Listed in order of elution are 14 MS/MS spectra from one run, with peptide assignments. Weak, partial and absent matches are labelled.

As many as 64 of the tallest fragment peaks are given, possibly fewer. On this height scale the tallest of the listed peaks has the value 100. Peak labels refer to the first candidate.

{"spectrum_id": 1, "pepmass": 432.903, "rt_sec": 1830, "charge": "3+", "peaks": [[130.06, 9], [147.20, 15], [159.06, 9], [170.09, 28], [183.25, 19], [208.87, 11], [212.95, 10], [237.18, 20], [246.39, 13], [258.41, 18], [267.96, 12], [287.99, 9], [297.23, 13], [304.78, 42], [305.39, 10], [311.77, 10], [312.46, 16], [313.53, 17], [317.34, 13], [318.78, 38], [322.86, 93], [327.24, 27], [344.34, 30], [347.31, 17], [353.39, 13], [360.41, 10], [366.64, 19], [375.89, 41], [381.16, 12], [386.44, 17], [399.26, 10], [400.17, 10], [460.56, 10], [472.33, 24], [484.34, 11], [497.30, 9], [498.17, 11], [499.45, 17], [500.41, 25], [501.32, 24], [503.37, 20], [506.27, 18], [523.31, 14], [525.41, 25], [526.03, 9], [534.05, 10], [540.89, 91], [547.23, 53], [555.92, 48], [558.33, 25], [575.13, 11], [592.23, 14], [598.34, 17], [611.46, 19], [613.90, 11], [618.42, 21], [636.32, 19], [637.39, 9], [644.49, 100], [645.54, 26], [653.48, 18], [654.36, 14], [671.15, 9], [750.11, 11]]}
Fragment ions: 147.20 (y1 +K); 347.31 (y3 +TV); 547.23 (y5 +IS); 644.49 (y6 +P); 322.86 (y6^2); 506.27 (y9^2 +HET); 555.92 (y10^2 +V); 327.24 (b5^2); 375.89 (b6^2 +P); 159.06 (immonium W); 645.54 (y6 isotope)
Leading candidate: WVHETPISTVK (prob. 99%)

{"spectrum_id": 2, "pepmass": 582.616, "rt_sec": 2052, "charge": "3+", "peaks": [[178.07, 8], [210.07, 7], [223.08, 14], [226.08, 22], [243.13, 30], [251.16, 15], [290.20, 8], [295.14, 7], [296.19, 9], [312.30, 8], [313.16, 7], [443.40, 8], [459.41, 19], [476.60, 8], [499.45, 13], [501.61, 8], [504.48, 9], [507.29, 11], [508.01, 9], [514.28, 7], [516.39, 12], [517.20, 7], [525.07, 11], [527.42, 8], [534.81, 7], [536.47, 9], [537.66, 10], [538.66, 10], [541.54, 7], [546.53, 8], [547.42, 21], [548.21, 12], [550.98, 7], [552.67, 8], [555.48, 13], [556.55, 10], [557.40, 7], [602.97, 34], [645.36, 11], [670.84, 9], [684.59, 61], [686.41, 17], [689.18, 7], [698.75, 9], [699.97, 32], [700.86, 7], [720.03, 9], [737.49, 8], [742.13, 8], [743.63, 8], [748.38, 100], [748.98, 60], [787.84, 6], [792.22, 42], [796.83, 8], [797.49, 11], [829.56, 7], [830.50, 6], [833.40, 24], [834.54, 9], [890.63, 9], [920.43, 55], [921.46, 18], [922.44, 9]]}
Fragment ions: 890.63 (y7); 538.66 (y9^2 +SV); 602.97 (y11^2 +GA); 684.59 (y12^2 +Y); 720.03 (y13^2 +A); 748.38 (y14^2 +G); 499.45 (y14^3); 792.22 (y15^2 +S); 251.16 (b2 +YS); 527.42 (y4-H2O); 290.20 (b3-H2O); 223.08 (a2)
Leading candidate: YSGAYGASVSEEELKR (prob. 90%)

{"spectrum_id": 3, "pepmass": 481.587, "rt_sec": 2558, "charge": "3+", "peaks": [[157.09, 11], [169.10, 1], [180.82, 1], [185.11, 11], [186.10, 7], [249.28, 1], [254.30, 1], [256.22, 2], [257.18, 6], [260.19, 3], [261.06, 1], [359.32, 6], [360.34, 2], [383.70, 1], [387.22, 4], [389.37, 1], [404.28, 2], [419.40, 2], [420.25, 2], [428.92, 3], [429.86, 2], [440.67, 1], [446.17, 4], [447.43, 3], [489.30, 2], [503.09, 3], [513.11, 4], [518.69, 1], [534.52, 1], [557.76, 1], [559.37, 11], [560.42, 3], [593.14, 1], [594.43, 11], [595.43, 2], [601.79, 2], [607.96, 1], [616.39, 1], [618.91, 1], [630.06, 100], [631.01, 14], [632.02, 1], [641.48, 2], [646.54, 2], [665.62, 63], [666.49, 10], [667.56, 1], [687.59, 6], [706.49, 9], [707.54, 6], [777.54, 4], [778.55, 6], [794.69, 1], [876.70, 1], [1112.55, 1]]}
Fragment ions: 260.19 (y2 +LK); 447.43 (y7^2); 513.11 (y8^2 +M); 594.43 (y9^2 +Y); 630.06 (y10^2 +A); 665.62 (y11^2 +A); 185.11 (b2 +IA); 256.22 (b3 +A); 157.09 (a2)
Leading candidate: IAAYMQSDRFLK (prob. 99%)

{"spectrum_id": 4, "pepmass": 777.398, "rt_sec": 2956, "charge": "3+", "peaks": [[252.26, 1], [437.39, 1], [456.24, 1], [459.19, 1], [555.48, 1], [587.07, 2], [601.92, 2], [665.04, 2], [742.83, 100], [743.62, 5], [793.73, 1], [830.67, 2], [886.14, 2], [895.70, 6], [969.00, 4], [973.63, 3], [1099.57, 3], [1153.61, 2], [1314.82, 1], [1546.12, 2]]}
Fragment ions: 973.63 (y8); 742.83 (y12^2)
Leading candidate: HTFC[+57.0215]FGPFILHAC[+57.0215]QLLGRR (prob. 60%) / other (prob. 40%)

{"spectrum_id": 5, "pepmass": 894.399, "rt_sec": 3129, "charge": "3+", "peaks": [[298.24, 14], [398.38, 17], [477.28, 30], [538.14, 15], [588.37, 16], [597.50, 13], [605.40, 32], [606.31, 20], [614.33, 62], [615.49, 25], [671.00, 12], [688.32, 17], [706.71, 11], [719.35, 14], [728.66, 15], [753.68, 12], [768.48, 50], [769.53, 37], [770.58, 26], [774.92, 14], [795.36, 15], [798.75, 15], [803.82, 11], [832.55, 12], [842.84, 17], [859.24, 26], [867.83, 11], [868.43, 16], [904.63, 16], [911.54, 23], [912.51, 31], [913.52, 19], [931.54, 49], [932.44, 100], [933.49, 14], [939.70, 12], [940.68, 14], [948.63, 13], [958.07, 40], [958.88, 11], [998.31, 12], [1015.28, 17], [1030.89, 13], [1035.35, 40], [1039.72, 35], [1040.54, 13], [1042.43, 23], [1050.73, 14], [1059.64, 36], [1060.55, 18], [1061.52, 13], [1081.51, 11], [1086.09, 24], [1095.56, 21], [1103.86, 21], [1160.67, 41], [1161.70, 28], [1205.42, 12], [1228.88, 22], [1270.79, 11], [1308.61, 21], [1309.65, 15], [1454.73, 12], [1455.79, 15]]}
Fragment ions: 477.28 (y4); 605.40 (y5 +Q); 768.48 (y6 +Y); 931.54 (y7 +Y); 1059.64 (y8 +Q); 1160.67 (y9 +T); 1454.73 (y11 +FM[+15.9949]); 398.38 (b3 +FHL); 911.54 (b8); 588.37 (y5-NH3); 912.51 (y15-H2O^2); 1081.51 (b10-H2O); 948.63 (b16-H2O^2); 614.33 (b5 or b11^2); 1060.55 (y8 isotope); 1161.70 (y9 isotope)
Leading candidate: FHLSEPEASTQFM[+15.9949]TQYYQDSQK (prob. 99%)

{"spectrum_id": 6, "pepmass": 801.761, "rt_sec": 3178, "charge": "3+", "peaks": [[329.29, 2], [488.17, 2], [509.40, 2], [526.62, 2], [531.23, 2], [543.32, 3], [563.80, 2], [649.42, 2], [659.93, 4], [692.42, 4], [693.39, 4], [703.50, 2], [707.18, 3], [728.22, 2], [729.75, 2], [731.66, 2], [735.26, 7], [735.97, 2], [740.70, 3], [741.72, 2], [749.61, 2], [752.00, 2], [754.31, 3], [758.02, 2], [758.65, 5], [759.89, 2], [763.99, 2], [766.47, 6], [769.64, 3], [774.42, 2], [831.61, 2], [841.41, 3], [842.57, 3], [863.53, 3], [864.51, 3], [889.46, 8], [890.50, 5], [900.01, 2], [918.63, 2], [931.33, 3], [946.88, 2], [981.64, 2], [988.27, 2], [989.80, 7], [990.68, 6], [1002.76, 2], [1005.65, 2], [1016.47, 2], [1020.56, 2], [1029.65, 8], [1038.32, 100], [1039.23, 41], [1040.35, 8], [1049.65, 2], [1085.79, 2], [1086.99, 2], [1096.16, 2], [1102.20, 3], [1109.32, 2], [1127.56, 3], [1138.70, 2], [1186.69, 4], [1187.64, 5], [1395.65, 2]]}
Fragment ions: 754.31 (y6); 841.41 (y7 +S); 1186.69 (y10 +TPF); 1038.32 (y19^2); 1102.20 (y20^2 +K); 329.29 (b3 +SLK); 659.93 (b13^2)
Leading candidate: SLKPPVRPGGLDTPFSTTTEFR (prob. 90%)

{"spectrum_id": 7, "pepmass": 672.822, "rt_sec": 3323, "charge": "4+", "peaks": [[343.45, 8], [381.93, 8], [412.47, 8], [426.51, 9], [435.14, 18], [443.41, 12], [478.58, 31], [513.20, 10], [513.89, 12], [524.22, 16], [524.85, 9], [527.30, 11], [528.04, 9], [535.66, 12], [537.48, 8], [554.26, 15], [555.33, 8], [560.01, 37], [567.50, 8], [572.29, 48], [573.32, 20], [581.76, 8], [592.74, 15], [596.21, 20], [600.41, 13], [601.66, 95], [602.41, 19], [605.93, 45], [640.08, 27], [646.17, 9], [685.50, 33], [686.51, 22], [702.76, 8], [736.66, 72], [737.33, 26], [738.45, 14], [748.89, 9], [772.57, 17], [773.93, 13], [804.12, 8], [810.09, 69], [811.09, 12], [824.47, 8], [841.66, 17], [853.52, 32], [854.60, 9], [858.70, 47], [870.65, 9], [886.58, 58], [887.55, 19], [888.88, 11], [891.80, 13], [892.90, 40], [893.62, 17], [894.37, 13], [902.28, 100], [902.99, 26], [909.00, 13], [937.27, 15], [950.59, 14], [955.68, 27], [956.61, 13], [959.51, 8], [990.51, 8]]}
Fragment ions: 381.93 (y6^2); 990.51 (y8 +VE); 605.93 (y10^2 +YG); 736.66 (y12^2 +FN); 810.09 (y13^2 +F); 853.52 (y14^2 +S); 902.28 (y15^2 +P); 572.29 (b6); 685.50 (b7 +L); 772.57 (b8 +S); 886.58 (b9 +N); 343.45 (b7^2 or b3); 573.32 (b6 isotope); 887.55 (b9 isotope)
Leading candidate: KDVTGALSNPSFFNYGVESHEAYR (prob. 99%)

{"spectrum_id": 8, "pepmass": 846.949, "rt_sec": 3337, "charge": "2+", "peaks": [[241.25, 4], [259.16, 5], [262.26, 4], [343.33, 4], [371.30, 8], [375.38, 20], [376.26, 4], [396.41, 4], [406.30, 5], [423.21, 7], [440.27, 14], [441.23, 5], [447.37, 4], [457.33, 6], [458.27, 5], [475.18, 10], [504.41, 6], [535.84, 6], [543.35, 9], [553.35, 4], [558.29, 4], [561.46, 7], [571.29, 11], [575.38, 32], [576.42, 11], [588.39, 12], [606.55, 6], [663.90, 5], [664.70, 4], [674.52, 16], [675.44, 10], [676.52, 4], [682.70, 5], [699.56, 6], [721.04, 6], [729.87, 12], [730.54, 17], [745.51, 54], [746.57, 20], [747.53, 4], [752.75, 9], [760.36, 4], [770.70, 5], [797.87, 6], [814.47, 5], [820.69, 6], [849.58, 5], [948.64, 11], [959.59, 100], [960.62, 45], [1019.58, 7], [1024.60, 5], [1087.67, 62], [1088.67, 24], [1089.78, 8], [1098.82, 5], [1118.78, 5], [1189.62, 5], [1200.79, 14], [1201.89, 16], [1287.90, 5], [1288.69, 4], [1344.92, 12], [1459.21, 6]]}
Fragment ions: 262.26 (y2 +SR); 375.38 (y3 +L); 504.41 (y4 +E); 575.38 (y5 +A); 674.52 (y6 +V); 745.51 (y7 +A); 959.59 (y9 +DV); 1087.67 (y10 +K); 1200.79 (y11 +L); 1287.90 (y12 +S); 1344.92 (y13 +G); 729.87 (y14^2 +N); 406.30 (b4); 849.58 (b8); 948.64 (b9 +V); 1019.58 (b10 +A); 1118.78 (b11 +V); 1189.62 (b12 +A); 558.29 (y5-NH3); 588.39 (b6-H2O); 475.18 (b5-H2O or b9^2); 376.26 (y3 isotope); 576.42 (y5 isotope); 746.57 (y7 isotope); 960.62 (y9 isotope); 1088.67 (y10 isotope)
Leading candidate: SFNGSLKDVAVAELSR (prob. 99%)

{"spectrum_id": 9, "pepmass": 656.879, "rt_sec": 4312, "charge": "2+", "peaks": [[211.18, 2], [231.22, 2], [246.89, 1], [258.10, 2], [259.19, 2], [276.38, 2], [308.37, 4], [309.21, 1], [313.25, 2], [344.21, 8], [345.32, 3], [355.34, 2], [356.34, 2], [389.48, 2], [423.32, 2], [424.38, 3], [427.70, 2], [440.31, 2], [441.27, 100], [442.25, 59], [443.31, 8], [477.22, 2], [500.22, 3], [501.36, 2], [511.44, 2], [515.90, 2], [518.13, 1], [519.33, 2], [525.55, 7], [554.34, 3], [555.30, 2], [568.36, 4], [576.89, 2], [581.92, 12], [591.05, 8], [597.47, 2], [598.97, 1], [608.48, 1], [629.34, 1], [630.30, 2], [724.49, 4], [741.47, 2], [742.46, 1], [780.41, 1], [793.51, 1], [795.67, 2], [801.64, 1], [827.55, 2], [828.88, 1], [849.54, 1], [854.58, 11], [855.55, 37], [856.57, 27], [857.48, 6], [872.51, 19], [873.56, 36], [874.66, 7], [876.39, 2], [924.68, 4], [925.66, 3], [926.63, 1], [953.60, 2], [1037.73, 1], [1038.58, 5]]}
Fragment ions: 344.21 (y3 +PID); 441.27 (y4 +P); 554.34 (y5 +L); 924.68 (y8 +EKL); 872.51 (b7); 423.32 (y4-H2O); 500.22 (b4-H2O); 854.58 (b7-H2O); 855.55 (b7-NH3); 1038.58 (a9)
Leading candidate: QFIEKLLPPID (prob. 99%)

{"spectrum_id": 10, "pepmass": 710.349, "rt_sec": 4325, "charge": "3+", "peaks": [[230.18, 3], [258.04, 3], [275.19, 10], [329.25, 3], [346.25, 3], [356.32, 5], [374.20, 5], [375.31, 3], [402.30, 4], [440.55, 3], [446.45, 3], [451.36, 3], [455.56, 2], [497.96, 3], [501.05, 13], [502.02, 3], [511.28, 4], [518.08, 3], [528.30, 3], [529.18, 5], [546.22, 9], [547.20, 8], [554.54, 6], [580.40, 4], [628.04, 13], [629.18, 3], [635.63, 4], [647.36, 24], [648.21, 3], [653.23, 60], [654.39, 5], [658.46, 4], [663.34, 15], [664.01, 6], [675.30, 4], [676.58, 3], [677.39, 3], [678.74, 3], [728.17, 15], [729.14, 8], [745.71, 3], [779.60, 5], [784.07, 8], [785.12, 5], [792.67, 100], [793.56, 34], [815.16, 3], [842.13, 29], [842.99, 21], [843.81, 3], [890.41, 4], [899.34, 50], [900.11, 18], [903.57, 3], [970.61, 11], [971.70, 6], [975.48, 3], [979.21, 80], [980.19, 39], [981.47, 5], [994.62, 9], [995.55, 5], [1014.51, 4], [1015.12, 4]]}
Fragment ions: 451.36 (y3 +IYR); 580.40 (y4 +E); 994.62 (y8); 554.54 (y9^2 +I); 628.04 (y10^2 +F); 663.34 (y11^2 +A); 728.17 (y12^2 +E); 792.67 (y13^2 +E); 842.13 (y14^2 +V); 899.34 (y15^2 +N); 979.21 (y16^2 +C[+57.0215]); 653.23 (y16^3); 1014.51 (y17^2 +A); 546.22 (b5); 675.30 (b6 +E); 995.55 (y8 isotope)
Leading candidate: TAC[+57.0215]NVEEAFINTAKEIYR (prob. 99%)

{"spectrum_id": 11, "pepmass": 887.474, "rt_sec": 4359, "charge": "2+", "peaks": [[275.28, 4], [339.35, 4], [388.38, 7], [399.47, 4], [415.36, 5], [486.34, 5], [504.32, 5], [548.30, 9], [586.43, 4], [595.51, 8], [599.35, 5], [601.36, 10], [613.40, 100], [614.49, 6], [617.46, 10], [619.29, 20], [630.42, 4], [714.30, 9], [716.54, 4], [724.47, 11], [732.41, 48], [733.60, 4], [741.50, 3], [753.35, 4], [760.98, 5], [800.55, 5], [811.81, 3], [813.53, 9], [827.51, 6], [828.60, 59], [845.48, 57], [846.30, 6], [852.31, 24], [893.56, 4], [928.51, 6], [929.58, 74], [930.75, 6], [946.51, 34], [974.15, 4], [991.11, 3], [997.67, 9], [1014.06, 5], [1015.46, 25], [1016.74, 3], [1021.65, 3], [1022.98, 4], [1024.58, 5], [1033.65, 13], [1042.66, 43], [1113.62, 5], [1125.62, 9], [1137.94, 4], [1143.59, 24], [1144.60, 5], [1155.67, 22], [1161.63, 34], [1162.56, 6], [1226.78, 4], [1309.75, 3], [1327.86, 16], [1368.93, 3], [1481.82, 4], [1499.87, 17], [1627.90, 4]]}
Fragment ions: 275.28 (y2 +QK); 388.38 (y3 +I); 613.40 (y5 +PQ); 741.50 (y6 +Q); 828.60 (y7 +S); 929.58 (y8 +T); 1042.66 (y9 +L); 1155.67 (y10 +L); 1226.78 (y11 +A); 1327.86 (y12 +T); 548.30 (b5); 619.29 (b6 +A); 732.41 (b7 +L); 845.48 (b8 +L); 946.51 (b9 +T); 1033.65 (b10 +S); 1161.63 (b11 +Q); 1499.87 (b14 +PQI); 1627.90 (b15 +Q); 595.51 (y5-H2O); 724.47 (y6-NH3); 1024.58 (y9-H2O); 1309.75 (y12-H2O); 601.36 (b6-H2O); 714.30 (b7-H2O); 827.51 (b8-H2O); 928.51 (b9-H2O); 1015.46 (b10-H2O); 1143.59 (b11-H2O); 1481.82 (b14-H2O); 614.49 (y5 isotope); 733.60 (b7 isotope); 846.30 (b8 isotope); 930.75 (y8 isotope); 1162.56 (b11 isotope)
Leading candidate: DPSFTALLTSQPQIQK (prob. 99%)

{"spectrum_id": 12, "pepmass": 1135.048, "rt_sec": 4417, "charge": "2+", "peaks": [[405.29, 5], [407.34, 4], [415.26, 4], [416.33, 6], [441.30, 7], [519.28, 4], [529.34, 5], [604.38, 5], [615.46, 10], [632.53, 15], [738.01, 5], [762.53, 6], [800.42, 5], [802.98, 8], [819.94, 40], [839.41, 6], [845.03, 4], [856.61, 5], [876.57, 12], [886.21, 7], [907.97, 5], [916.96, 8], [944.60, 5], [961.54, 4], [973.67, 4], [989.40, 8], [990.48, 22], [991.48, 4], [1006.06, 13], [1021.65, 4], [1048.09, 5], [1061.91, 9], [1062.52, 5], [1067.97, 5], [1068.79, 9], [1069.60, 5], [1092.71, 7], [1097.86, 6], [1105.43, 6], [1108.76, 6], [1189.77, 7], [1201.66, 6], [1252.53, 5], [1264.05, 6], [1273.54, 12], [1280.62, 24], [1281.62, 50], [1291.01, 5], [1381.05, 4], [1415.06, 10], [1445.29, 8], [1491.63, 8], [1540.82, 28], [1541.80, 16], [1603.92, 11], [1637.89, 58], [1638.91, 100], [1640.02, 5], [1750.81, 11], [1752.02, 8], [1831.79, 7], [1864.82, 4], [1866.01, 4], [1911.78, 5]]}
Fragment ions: 416.33 (y3 +RLQ); 1280.62 (y10); 1540.82 (y12 +PY); 1637.89 (y13 +P); 1750.81 (y14 +L); 1864.82 (y15 +N); 405.29 (b3 +YQL); 519.28 (b4 +N); 632.53 (b5 +L); 1201.66 (b10); 615.46 (b5-NH3); 604.38 (a5); 961.54 (a8); 989.40 (b8 or y16^2); 1068.79 (y8 or b9-H2O); 1541.80 (y12 isotope); 1866.01 (y15 isotope)
Leading candidate: YQLNLPPYPDTEC[+57.0215]VYRLQ (prob. 90%)

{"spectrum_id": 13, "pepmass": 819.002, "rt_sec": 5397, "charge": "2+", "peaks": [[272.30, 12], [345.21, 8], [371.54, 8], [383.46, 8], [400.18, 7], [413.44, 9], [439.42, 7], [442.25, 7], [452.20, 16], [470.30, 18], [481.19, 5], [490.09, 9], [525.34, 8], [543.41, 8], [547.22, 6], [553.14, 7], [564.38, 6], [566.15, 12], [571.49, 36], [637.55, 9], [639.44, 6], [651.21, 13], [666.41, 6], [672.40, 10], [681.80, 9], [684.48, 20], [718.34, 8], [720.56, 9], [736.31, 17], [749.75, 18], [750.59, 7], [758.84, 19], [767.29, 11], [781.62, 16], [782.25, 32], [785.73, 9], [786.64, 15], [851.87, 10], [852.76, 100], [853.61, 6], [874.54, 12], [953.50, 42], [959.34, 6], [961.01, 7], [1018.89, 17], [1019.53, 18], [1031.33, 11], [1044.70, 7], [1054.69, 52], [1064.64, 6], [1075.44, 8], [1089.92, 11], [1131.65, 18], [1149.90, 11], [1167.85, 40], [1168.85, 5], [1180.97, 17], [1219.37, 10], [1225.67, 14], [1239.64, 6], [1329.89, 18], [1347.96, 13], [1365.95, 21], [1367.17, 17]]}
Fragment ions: 272.30 (y2 +PR); 571.49 (y5 +SLV); 852.76 (y8 +PLA); 953.50 (y9 +T); 1054.69 (y10 +T); 1167.85 (y11 +L); 470.30 (b5); 684.48 (b7 +LT); 785.73 (b8 +T); 1365.95 (b14); 452.20 (b5-H2O); 666.41 (b7-H2O); 1347.96 (b14-H2O); 442.25 (a5); 853.61 (y8 isotope); 1168.85 (y11 isotope)
Leading candidate: SGLLVLTTPLASLVPR (prob. 90%)

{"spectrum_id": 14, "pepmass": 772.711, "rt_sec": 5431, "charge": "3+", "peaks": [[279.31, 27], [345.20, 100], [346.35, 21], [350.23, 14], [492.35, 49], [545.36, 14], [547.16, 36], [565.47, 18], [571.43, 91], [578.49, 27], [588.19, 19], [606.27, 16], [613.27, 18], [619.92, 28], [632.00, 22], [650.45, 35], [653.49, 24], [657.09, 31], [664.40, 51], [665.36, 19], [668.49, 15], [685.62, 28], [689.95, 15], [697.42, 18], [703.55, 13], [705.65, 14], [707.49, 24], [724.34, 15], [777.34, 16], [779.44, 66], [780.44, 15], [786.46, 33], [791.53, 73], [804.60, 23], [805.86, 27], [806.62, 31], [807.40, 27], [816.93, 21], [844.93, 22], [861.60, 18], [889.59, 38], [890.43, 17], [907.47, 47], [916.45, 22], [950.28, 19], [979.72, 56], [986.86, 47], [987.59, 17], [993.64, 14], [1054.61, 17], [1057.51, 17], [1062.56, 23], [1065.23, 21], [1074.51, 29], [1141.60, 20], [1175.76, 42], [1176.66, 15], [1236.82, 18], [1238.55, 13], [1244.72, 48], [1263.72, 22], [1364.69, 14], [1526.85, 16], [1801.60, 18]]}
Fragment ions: 345.20 (y3 +PTK); 492.35 (y4 +F); 664.40 (y6 +GD); 779.44 (y7 +D); 907.47 (y8 +Q); 1054.61 (y9 +F); 1141.60 (y10 +S); 571.43 (y10^2); 279.31 (b5^2); 786.46 (b7 +QT); 1062.56 (b9 +EF); 1175.76 (b10 +L); 632.00 (b11^2 +S); 705.65 (b12^2 +F); 986.86 (b17^2); 668.49 (b6-NH3); 1244.72 (b11-H2O); 665.36 (y6 isotope); 780.44 (y7 isotope); 1176.66 (b10 isotope)
Leading candidate: VASWLQTEFLSFQDGDFPTK (prob. 99%)

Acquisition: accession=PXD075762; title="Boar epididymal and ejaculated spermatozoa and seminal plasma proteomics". Sample: Sus scrofa domesticus. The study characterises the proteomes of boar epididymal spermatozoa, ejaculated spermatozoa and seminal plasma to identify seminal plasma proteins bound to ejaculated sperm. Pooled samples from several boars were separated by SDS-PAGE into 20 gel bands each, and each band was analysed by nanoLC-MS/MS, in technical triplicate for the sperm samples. Peptides were generated by digestion with trypsin. Instrument: LTQ Orbitrap Velos; fragmentation: CID. Fragments were measured at unit resolution, so match them within 0.5 m/z.